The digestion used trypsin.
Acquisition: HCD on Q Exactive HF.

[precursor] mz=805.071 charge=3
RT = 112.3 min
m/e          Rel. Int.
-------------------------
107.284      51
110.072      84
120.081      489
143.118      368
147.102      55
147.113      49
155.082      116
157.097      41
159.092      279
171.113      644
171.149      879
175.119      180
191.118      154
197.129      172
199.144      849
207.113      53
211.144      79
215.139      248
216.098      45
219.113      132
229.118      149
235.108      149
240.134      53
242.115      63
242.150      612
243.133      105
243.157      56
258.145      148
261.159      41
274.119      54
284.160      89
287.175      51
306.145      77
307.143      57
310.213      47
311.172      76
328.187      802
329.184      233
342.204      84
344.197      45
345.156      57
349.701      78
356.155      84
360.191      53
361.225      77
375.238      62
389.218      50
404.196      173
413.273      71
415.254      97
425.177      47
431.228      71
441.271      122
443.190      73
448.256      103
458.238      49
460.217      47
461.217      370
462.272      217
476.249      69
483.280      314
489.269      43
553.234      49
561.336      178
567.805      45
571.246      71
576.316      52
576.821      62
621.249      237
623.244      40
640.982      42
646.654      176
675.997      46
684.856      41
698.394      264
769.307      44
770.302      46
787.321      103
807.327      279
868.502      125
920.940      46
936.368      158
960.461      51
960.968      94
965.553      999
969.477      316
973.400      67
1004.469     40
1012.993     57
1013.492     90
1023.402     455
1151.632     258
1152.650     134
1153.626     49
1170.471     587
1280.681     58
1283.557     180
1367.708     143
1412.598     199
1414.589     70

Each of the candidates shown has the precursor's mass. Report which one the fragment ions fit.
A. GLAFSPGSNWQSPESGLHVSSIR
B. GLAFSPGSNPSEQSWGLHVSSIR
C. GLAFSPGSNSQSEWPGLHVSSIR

Answer: C
Ion types: b and y; matched: 14 for A, 14 for B and 19 for C.

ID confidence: firm, 99%
Ions assigned: 110.072 [imm(H)], 120.081 [imm(F)], 143.118 [a2], 159.092 [imm(W)], 171.113 [b2], 175.119 [y1], 242.115 [internal SPG], 242.150 [b3], 306.145 [internal AFS], 349.701 [y6²⁺], 356.155 [internal PGSN], 361.225 [a4], 375.238 [y3], 389.218 [b4], 443.190 [internal PGSNS], 448.256 [a5], 458.238 [b5-H2O], 462.272 [y4], 476.249 [b5], 483.280 [y9²⁺], 561.336 [y5], 567.805 [y10-NH3²⁺], 571.246 [internal PGSNSQ], 576.316 [y10²⁺], 576.821 [y10²⁺+i], 698.394 [y6], 868.502 [y8], 960.968 [y18-NH3²⁺], 965.553 [y9], 969.477 [y18²⁺], 1012.993 [y19²⁺], 1013.492 [y19²⁺+i], 1151.632 [y10], 1280.681 [y11], 1367.708 [y12]
Probably co-isolated: VVEIFSEWC(+57.02)GPC(+57.02)K, 2+, precursor 805.87. Ions: 147.113 [y1], 199.144 [b2], 307.143 [y2], 328.187 [b3], 404.196 [y3], 441.271 [b4], 461.217 [y4], 621.249 [y5], 807.327 [y6], 936.368 [y7], 1023.402 [y8], 1170.471 [y9], 1283.557 [y10], 1412.598 [y11]